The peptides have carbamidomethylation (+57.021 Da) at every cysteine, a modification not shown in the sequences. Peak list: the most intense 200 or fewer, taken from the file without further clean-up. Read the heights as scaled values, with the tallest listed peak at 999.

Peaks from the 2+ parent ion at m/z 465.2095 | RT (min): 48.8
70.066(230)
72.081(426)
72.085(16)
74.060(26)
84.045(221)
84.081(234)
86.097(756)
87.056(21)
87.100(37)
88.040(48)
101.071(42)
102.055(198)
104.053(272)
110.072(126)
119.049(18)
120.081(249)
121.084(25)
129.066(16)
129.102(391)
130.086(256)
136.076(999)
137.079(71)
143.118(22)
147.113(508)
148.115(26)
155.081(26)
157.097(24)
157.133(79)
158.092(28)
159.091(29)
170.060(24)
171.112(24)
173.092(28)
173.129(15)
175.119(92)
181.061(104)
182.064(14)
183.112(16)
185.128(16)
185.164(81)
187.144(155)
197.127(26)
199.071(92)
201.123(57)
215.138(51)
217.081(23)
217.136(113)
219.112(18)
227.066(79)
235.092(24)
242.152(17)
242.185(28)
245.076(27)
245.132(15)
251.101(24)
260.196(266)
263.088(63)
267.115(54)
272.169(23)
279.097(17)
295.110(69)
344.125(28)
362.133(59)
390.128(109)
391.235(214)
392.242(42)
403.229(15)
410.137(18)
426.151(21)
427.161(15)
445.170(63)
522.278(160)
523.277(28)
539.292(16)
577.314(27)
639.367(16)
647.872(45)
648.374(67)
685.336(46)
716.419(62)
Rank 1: EDYMMLK
ID confidence: firm
Could also be: nothing close
PTMs: none | Chemical formula: C40H64N8O13S2 | Matched intensity: 67% | Neutral mass: 928.404 Da | Residues the ladder does not order: E1-D2
Fragment assignments:
84.05 immonium E-18
84.08 immonium K-17
86.10 immonium L/I
87.10 immonium L/I 13C
88.04 immonium D
102.06 a1
104.05 immonium M
129.10 y1-18
130.09 y1-17
136.08 immonium Y
137.08 immonium Y 13C
147.11 y1
148.12 y1 13C
217.08 a2
217.14 internal-ML-28
227.07 b2-18
235.09 internal-MM-28
242.19 y2-18
245.08 b2
245.13 internal-ML
251.10 internal-DY-28
260.20 y2
263.09 internal-MM
267.12 internal-YM-28
279.10 internal-DY
295.11 internal-YM
390.13 b3-18
391.24 y3
392.24 y3 13C
410.14 internal-DYM
426.15 internal-YMM
522.28 y4
523.28 y4 13C
685.34 y5

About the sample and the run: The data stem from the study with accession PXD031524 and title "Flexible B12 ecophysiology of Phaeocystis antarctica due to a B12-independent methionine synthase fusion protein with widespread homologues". The sample originates from Phaeocystis antarctica. Proteins were digested with trypsin. The mass spectrometer was Q Exactive.